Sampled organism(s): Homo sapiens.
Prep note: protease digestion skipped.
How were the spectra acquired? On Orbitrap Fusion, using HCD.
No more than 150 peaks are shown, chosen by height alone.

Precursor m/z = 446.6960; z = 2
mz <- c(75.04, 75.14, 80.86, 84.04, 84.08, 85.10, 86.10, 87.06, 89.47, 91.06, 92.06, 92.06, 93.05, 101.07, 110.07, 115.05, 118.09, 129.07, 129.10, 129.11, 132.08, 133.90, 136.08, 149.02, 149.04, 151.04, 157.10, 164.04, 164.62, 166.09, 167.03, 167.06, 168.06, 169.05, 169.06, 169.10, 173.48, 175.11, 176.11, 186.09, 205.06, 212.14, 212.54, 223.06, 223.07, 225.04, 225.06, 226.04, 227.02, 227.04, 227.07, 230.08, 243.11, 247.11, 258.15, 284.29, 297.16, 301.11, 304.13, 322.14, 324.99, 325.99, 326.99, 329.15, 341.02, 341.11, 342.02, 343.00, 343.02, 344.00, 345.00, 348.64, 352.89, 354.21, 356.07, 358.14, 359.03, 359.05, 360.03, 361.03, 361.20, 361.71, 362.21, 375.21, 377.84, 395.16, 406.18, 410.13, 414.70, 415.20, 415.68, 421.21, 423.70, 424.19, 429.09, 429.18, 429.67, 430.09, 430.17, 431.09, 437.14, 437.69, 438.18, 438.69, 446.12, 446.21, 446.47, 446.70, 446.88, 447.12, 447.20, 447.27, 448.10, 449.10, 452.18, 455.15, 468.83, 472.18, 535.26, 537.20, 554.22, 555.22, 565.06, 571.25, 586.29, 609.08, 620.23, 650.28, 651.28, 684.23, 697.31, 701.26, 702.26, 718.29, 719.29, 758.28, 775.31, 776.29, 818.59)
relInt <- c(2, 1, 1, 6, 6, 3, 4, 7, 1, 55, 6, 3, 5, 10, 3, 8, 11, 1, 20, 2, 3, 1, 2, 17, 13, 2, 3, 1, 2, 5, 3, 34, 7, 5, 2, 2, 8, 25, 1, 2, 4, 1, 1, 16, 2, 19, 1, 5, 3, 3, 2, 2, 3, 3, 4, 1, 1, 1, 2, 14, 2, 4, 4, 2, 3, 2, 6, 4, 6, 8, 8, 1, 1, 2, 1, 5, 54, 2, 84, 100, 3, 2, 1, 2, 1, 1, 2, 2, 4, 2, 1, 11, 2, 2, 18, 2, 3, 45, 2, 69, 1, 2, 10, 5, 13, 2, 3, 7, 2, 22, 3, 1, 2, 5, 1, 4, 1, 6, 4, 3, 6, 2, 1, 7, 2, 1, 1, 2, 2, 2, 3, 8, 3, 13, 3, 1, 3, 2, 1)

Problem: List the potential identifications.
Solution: GGQDNVM(ox)GV - very strong

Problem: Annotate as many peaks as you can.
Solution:
84.04,imm Q-NH3
87.06,a2
101.07,imm Q
115.05,b2
118.09,y1
157.10,y2-H2O
175.11,y2
176.11,y2 13C
243.11,b3
258.15,y3-CH4SO
304.13,y3-H2O
322.14,y3
341.11,b4-NH3
358.14,b4
414.70,precursor-CH4SO++
415.20,precursor-CH4SO++ 13C
421.21,y4
437.69,precursor-H2O++
438.18,precursor-NH3++
438.69,precursor-NH3++ 13C
446.70,precursor++
447.20,precursor++ 13C
455.15,b5-NH3
472.18,b5
535.26,y5
554.22,b6-NH3
555.22,b6-NH3 13C
571.25,b6
586.29,y6-CH4SO
650.28,y6
701.26,b7-NH3
702.26,b7-NH3 13C
718.29,b7
719.29,b7 13C
758.28,b8-NH3
775.31,b8

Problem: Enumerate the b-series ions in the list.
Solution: b2, b3, b4, b5, b6, b7 and b8.

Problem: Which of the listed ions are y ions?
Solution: y1, y2, y3, y4, y5 and y6.